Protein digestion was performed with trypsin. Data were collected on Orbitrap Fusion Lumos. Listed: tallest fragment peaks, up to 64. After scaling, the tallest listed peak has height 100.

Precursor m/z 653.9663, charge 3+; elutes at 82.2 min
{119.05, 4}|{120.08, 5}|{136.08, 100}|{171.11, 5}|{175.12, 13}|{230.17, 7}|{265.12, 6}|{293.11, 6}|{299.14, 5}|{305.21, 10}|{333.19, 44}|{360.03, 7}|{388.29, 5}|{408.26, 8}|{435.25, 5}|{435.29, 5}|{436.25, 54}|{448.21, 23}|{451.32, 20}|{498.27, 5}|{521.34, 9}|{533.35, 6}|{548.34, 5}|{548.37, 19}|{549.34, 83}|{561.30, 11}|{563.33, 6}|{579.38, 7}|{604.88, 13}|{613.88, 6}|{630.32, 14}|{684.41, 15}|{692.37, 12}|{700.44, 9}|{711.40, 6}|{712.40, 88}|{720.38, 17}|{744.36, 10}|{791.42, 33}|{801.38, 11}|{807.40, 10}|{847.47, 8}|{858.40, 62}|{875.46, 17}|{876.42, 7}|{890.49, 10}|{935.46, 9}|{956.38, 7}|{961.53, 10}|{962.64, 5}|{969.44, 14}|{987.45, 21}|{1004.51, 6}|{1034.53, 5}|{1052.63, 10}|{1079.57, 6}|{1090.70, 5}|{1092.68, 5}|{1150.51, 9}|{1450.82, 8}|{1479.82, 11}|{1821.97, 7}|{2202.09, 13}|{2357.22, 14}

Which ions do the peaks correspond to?
* 175.12 = y1 +R
* 333.19 = y3 +GT
* 448.21 = y4 +D
* 561.30 = y5 +L
* 956.38 = y9
* 436.25 = b1 +(+304.21)-M
* 549.34 = b2 +I
* 712.40 = b3 +Y
* 875.46 = b4 +Y
* 1004.51 = b5 +E
* 630.32 = y6-98
* 744.36 = y7-98
* 801.38 = y8-98
* 858.40 = y9-98
* 987.45 = y10-98
* 1150.51 = y11-98
* 408.26 = a1
* 521.34 = a2
* 684.41 = a3
* 847.47 = a4
* 265.12 = int YE-28
* 293.11 = int YE
* 136.08 = immonium Y
* 305.21 = whole tag

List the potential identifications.
(+304.21)-MIYYEGGNS(+79.97)LDGTR 0.99

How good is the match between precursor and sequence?
A theoretical m/z of 653.9663 puts the error at 0.0 ppm.